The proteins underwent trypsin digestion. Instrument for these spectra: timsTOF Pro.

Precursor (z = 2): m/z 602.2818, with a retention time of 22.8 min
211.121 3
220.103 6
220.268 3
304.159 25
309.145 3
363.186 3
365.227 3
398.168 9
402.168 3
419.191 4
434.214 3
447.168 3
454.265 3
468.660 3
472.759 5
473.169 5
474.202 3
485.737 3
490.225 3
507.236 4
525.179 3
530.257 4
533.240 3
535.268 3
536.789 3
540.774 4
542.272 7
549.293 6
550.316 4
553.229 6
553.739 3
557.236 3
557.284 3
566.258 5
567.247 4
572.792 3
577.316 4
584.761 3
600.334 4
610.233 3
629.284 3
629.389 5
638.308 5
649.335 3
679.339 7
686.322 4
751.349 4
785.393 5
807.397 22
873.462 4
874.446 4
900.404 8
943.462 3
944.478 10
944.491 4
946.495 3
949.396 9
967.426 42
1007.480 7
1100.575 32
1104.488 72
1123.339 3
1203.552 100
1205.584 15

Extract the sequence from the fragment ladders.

The precursor sits at m/z 602.2818 with charge 2+, so the neutral mass is 1202.549 Da.

The y-ion series, read from the C-terminus, with a start of 19.018 (water plus a proton):
y2 304.159: +285.141 = a gap, perhaps E + R, or V + W
y3 419.191: +115.032 = D
y4 566.258: +147.067 = F
y5 679.339: +113.081 = L/I
y6 807.397: +128.058 = Q
y7 967.426: +160.029 = C(+57.02)
y8 1104.488: +137.062 = H
Remainder from the last y ion to MH+: 99.07 = V

b series (read from the N-terminus; start 1.007, a proton):
b(n) 638.308: +637.301 = an unread stretch
b(n) 900.404: +262.096 = a gap, perhaps D + F, or M + M
End of the b ladder to MH+ - H2O: 285.14 = a gap, perhaps E + R, or V + W

The steps fix VHC(cam)QLFD{285.141}, where a mass stands for residues that they leave open. Leu and Ile weigh the same, so both are written L.

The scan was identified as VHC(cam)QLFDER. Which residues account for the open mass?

ER weighs 285.144, for the gap of 285.141.
Calculated mass 1202.550 Da; observed 1202.549 Da.

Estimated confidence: confident, 99%
Fragment assignments:
304.16,y2
402.17,y3-NH3
419.19,y3
566.26,y4
638.31,b5
679.34,y5
807.40,y6
900.40,b7
967.43,y7
1104.49,y8
1203.55,precursor